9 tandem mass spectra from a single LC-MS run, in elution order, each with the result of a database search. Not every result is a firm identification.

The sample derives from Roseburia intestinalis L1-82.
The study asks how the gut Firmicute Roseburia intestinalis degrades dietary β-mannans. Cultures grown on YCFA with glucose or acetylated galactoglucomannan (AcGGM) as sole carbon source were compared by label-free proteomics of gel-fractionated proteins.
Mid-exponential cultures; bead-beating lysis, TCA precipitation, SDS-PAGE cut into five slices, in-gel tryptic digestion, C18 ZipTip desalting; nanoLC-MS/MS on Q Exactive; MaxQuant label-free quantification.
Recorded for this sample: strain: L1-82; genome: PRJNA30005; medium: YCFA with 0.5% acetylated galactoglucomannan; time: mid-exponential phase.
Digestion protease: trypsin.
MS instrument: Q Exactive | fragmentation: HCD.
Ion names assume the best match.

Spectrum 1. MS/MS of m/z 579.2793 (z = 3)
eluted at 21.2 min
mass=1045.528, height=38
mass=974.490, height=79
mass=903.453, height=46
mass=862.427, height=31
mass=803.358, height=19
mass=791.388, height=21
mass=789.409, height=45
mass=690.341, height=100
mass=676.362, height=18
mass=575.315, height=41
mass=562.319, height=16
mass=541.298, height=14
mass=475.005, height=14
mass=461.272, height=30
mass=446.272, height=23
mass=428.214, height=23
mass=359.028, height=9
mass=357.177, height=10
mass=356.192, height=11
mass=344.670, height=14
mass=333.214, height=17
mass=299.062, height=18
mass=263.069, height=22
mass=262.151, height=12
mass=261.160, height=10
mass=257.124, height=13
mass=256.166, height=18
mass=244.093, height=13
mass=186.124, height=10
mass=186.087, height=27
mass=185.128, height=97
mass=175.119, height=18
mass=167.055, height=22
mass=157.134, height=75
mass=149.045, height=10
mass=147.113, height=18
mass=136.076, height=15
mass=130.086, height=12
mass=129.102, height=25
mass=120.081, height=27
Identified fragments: 129.10 = y1-H2O, 130.09 = y1-NH3, 147.11 = y1, 157.13 = a2, 185.13 = b2, 333.21 = y3, 357.18 = NEI internal, 428.21 = b4, 461.27 = y5, 541.30 = b5, 562.32 = y6, 676.36 = y7, 791.39 = y8, 803.36 = b7, 862.43 = y9
Top hit: LANEIM[Oxidation]DAAN[Deamidated]NTGASVK (high, 95%)
Error: +3.8 ppm
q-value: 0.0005
Neutral mass: 1734.816 Da

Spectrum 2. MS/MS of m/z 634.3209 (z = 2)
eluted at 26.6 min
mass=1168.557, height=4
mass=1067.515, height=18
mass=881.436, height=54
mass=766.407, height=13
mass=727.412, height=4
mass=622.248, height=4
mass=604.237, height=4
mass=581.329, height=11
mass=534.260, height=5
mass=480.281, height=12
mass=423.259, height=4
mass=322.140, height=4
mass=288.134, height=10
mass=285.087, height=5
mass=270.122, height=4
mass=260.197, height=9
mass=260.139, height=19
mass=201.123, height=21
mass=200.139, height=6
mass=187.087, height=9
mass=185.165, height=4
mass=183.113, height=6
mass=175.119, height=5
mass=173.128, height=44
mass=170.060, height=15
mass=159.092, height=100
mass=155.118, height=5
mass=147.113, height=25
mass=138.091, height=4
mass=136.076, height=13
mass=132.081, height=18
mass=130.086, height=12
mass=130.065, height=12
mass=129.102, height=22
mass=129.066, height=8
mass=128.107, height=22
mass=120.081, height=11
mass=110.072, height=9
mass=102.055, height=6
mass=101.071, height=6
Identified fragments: 101.07 = imm(Q), 129.10 = y1-H2O, 130.09 = y1-NH3, 136.08 = imm(Y), 147.11 = y1, 159.09 = imm(W), 173.13 = a2, 183.11 = b2-H2O, 201.12 = b2, 260.14 = TW-CO internal, 260.20 = y2, 270.12 = TW-H2O internal, 288.13 = TW internal, 322.14 = TGY internal, 423.26 = y3, 480.28 = y4, 534.26 = y9++, 581.33 = y5, 766.41 = y7, 881.44 = y8, 1067.52 = y9, 1168.56 = y10
Top hit: VTWN[Deamidated]GQTGYIK (very high, 99%)
Error: +2.2 ppm
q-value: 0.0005
Neutral mass: 1266.627 Da

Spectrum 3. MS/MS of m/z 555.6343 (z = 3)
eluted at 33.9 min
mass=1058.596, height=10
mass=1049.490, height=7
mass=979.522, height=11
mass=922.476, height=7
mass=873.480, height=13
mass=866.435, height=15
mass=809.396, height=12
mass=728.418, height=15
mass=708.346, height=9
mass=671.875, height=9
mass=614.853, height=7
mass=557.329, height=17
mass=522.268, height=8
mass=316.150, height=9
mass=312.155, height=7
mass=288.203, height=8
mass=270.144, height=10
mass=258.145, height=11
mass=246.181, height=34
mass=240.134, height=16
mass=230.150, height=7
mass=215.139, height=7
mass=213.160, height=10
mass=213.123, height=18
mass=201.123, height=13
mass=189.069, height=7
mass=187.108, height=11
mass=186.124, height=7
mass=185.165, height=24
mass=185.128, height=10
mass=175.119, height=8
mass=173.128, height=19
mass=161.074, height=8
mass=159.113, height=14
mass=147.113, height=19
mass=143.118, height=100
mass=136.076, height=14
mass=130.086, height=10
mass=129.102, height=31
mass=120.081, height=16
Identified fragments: 129.10 = y1-H2O, 130.09 = y1-NH3, 143.12 = a1, 147.11 = y1, 159.11 = SV-CO internal, 173.13 = SL-CO internal, 187.11 = SV internal, 201.12 = SL internal, 230.15 = a2, 240.13 = b2-H2O, 246.18 = y2, 258.15 = b2, 312.16 = PVD internal, 316.15 = SVE internal, 557.33 = b5, 866.44 = y8, 979.52 = y9
Top hit: [Carbamidomethyl]-LSLSVELGDHPVDVK (low, 40%)
Neutral mass: 1663.881 Da

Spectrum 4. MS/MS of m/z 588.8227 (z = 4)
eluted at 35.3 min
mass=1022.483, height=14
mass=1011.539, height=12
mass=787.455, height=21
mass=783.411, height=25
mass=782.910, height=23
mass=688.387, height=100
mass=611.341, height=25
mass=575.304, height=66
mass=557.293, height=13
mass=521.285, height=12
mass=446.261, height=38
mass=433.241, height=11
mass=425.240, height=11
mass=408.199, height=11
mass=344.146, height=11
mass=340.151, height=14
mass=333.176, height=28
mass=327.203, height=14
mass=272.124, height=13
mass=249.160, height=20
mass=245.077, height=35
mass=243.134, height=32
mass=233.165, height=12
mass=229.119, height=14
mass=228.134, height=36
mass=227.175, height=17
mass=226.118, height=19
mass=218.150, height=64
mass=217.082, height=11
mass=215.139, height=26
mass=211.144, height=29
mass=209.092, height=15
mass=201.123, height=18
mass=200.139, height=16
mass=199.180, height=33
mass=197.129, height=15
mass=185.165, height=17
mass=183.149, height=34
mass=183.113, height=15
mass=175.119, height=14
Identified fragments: 183.15 = LP-CO internal, 200.14 = y2-H2O, 201.12 = y2-NH3, 211.14 = LP internal, 215.14 = IE-CO internal, 217.08 = DE-CO internal, 218.15 = y2, 226.12 = b2-NH3, 229.12 = EV internal, 243.13 = IE internal, 245.08 = DE internal, 333.18 = y3, 344.15 = VDE internal, 425.24 = PLVD internal, 446.26 = y4, 557.29 = y5-H2O, 575.30 = y5, 611.34 = b10++, 688.39 = y6, 782.91 = b13++, 783.41 = b13++ iso1, 787.46 = y7, 1011.54 = b8
Top hit: NKFQDHKLPLVDEVIELDAK selected as M+1 (high, 90%)
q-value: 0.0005
Neutral mass: 2351.262 Da (M+1 peak)

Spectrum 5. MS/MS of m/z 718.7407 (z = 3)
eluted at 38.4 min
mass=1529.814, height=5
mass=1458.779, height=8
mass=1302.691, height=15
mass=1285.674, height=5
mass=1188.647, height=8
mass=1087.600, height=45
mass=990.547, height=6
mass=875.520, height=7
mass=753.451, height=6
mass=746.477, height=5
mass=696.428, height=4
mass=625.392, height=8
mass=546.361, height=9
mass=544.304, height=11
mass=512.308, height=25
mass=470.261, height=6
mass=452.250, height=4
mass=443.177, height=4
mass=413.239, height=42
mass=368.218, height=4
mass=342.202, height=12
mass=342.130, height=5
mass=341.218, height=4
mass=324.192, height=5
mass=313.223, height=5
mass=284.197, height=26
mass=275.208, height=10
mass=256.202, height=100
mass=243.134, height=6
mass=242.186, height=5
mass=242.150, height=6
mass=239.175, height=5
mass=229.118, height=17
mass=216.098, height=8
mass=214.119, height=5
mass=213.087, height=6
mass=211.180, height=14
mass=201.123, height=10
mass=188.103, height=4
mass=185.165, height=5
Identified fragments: 188.10 = NT-CO internal, 201.12 = TV internal, 213.09 = PD internal, 214.12 = VN internal, 216.10 = NT internal, 229.12 = EV internal, 242.15 = IAG internal, 242.19 = IK internal, 243.13 = IE internal, 256.20 = a2, 275.21 = y2, 284.20 = b2, 313.22 = AIK internal, 324.19 = IEV-H2O internal, 341.22 = VIAG internal, 342.13 = PDE internal, 342.20 = IEV internal, 413.24 = b3, 443.18 = TPDE internal, 512.31 = b4, 544.30 = y10++, 546.36 = y5, 625.39 = b5, 696.43 = b6, 746.48 = y7, 753.45 = b7, 875.52 = y8, 990.55 = y9, 1087.60 = y10, 1188.65 = y11, 1285.67 = y12-NH3, 1302.69 = y12, 1458.78 = y14, 1529.81 = y15
Top hit: [Carbamidomethyl]-LIEVIAGVNTPDETVSAIKK (moderate, 75%)
Neutral mass: 2153.200 Da

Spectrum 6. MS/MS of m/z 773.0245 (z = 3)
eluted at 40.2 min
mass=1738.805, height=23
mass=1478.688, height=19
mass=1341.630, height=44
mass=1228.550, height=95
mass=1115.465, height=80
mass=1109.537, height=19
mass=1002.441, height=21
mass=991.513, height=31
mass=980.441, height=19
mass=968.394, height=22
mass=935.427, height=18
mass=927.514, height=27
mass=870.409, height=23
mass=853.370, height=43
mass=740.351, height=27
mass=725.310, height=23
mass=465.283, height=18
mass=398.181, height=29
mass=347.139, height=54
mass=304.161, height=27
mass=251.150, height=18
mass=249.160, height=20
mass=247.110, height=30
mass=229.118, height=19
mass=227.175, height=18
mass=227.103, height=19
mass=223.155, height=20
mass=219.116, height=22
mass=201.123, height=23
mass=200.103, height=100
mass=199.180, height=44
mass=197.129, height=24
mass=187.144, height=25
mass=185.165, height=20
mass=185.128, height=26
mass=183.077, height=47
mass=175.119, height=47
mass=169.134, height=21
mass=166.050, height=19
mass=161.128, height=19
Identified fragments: 175.12 = y1, 183.08 = b2-NH3, 199.18 = IL-CO internal, 200.10 = b2, 219.12 = M[Oxidation]V-CO internal, 223.16 = HI-CO internal, 227.18 = IL internal, 247.11 = M[Oxidation]V internal, 251.15 = HI internal, 304.16 = y2, 347.14 = b3, 398.18 = PYH internal, 725.31 = y5, 853.37 = y6, 935.43 = y14++, 968.39 = y7, 1115.47 = y8, 1228.55 = y9, 1341.63 = y10, 1478.69 = y11, 1738.81 = y13
Top hit: AQM[Oxidation]VMPYHILFDQYEEER selected as M+2 (very high, 99%)
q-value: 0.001
Neutral mass: 2316.052 Da (M+2 peak)

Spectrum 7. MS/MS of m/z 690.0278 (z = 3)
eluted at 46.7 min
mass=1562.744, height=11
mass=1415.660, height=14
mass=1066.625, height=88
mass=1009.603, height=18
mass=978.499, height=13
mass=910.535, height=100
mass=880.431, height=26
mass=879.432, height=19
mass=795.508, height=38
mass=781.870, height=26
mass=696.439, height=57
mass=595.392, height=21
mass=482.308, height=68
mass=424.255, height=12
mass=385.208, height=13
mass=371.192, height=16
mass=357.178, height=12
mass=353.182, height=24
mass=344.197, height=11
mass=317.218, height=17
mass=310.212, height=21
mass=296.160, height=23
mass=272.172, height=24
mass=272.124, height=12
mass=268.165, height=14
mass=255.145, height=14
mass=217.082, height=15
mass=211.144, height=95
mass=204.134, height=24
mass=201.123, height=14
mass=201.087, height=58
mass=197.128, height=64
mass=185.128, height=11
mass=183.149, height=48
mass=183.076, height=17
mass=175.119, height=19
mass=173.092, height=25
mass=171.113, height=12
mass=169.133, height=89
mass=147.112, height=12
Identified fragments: 147.11 = y1, 183.15 = a2, 204.13 = y2, 211.14 = b2, 310.21 = b3, 317.22 = y3, 344.20 = PVF internal, 781.87 = y13++, 1415.66 = y12, 1562.74 = y13
Top hit: LPVPVFN[Deamidated]DEATYKFEIGK (moderate, 80%)
Neutral mass: 2067.062 Da

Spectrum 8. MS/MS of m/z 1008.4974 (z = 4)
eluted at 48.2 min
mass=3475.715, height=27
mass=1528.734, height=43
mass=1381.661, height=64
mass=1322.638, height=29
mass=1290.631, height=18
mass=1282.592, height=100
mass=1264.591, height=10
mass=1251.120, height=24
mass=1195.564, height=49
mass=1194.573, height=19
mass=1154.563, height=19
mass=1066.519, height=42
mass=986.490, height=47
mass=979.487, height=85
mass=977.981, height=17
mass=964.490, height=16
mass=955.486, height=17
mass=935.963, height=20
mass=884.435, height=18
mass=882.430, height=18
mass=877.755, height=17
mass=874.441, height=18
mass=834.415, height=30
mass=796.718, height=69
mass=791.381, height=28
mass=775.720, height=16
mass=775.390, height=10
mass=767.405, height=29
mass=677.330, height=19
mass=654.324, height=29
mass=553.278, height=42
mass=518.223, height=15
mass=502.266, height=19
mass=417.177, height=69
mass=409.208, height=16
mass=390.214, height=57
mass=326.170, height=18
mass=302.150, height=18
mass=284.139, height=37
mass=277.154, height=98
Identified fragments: 302.15 = PFG internal, 326.17 = PDL internal, 390.21 = y3, 417.18 = PFGD internal, 553.28 = y4, 654.32 = y5, 677.33 = PFGDIF internal, 767.41 = y6, 796.72 = b22+++, 834.42 = b23+++, 882.43 = y7, 935.96 = b17++, 977.98 = b18-NH3++, 979.49 = y8, 986.49 = b18++, 1066.52 = y9, 1194.57 = b22++, 1195.56 = y10, 1251.12 = b23++, 1264.59 = y11-H2O, 1282.59 = y11, 1381.66 = y12, 1528.73 = y13
Top hit: KINGNFM[Oxidation]LLSRPSDSGHTPFGDIFVSESPDLTYWGK selected as M+2 (high, 90%)
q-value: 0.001
Neutral mass: 4029.960 Da (M+2 peak)

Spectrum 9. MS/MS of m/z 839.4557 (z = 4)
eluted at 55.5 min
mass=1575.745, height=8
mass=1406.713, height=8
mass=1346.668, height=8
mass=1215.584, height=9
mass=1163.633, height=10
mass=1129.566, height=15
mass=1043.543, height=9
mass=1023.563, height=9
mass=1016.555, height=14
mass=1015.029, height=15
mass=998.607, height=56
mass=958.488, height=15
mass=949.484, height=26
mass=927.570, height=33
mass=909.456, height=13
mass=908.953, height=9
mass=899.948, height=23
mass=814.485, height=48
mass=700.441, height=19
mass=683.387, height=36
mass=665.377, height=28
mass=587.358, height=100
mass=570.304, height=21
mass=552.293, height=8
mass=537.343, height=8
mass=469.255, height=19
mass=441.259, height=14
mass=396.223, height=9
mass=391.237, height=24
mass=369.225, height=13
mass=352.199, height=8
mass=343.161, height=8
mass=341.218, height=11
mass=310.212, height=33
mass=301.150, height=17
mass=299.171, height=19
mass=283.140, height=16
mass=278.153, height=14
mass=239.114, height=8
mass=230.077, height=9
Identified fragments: 230.08 = GN[Deamidated]G internal, 239.11 = HT internal, 278.15 = y2, 299.17 = ALN internal, 310.21 = IPV internal, 341.22 = LNI internal, 343.16 = IGN[Deamidated]G internal, 352.20 = LHT internal, 391.24 = y3, 441.26 = a4, 469.26 = b4, 552.29 = b5-H2O, 570.30 = b5, 587.36 = y5, 665.38 = b6-H2O, 683.39 = b6, 700.44 = y6, 814.49 = y7, 899.95 = b17-H2O++, 908.95 = b17++, 909.46 = b17++ iso1, 927.57 = y8, 949.48 = b18-H2O++, 958.49 = b18++, 998.61 = y9, 1015.03 = b19++, 1023.56 = b10, 1043.54 = b20++, 1129.57 = b22++
Top hit: FALHTLPSGVFYGHTTSVIGN[Deamidated]GVALNIPVLMK (high, 95%)
Error: +2.7 ppm
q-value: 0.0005
Neutral mass: 3353.794 Da